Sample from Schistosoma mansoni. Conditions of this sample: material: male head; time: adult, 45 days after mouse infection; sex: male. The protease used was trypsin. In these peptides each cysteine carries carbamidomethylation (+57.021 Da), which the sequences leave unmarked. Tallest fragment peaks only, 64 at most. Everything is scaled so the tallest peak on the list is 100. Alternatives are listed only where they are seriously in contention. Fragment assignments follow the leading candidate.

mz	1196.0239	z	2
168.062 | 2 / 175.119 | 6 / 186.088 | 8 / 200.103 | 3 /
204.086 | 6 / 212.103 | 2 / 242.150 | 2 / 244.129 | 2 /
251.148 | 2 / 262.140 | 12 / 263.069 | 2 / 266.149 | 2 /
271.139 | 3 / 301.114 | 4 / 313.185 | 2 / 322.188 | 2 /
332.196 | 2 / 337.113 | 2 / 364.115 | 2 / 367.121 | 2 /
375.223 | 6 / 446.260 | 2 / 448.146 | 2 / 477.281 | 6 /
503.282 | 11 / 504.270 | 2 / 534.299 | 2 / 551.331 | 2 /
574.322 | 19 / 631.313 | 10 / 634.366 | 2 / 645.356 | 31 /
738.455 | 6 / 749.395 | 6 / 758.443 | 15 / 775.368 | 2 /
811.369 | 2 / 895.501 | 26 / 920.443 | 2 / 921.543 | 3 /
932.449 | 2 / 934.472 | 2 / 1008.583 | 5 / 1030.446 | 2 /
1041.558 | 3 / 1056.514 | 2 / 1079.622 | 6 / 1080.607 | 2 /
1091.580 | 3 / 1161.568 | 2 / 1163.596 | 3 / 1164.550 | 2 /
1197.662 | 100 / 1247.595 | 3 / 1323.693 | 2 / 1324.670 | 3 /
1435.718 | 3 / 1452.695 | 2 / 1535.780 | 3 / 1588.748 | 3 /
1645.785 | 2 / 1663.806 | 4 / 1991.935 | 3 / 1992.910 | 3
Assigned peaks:
262.14: y2
375.22: y3
446.26: y4
503.28: y5
574.32: y6
645.36: y7
758.44: y8
895.50: y9
1008.58: y10
1079.62: y11
1323.69: y13
186.09: b2
301.11: b3
448.15: b4
244.13: y2-H2O
200.10: internal AAG
242.15: internal GAI
271.14: internal AAGA
313.19: internal IAAG
322.19: internal AIH
364.12: internal M(ox)SE
Proposed peptide: NADM(ox)SEEM(ox)QEDAIHIAAGAIDK (99%)
Molecular formula: C96H155N27O40S2
Precursor mass error: -1.4 ppm
Share of listed intensity explained: 42%
Bond coverage: 14 of 21
From protein: Dynein light chain (DLC, Q94758)
Species: Schistosoma mansoni